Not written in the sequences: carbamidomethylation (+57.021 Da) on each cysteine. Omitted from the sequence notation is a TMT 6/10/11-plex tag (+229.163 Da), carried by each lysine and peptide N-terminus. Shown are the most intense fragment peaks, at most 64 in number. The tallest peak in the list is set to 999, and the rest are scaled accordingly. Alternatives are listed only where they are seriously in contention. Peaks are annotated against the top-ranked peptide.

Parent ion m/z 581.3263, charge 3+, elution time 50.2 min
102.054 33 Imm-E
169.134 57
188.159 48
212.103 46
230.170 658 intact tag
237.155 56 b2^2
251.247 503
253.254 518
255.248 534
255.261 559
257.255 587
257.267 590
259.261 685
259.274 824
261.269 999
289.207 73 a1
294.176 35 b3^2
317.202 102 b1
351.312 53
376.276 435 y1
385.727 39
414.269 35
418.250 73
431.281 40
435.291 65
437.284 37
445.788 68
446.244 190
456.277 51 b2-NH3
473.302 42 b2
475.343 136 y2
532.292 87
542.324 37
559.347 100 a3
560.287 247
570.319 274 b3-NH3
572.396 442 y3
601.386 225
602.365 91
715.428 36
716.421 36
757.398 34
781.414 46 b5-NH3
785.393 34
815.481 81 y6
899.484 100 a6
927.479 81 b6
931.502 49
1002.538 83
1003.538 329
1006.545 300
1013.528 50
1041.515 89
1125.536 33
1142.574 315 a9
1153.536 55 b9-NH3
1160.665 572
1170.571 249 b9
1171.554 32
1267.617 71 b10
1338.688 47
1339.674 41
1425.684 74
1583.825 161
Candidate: SRNPNEGGEPVK [0.99]
Mods: only the fixed ones; Elemental formula: C68[13C]8H126N20[15N]2O24; Monoisotopic mass: 1740.9524 Da; Matched intensity: 27%; Bonds covered: 7 of 11; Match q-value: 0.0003; From protein: Carboxylic ester hydrolase (MGAL_10B024828, A0A8B6C6Q1); Position in protein: 516-527; Species: Mytilus galloprovincialis; Neutral mass: 1740.957 Da; Order not shown by the fragments: P4-E6, G7-E9

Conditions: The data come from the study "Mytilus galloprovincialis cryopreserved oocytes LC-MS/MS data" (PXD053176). Sample organism: Mytilus galloprovincialis. Protease: trypsin. The mass spectrometer was LTQ Orbitrap Elite.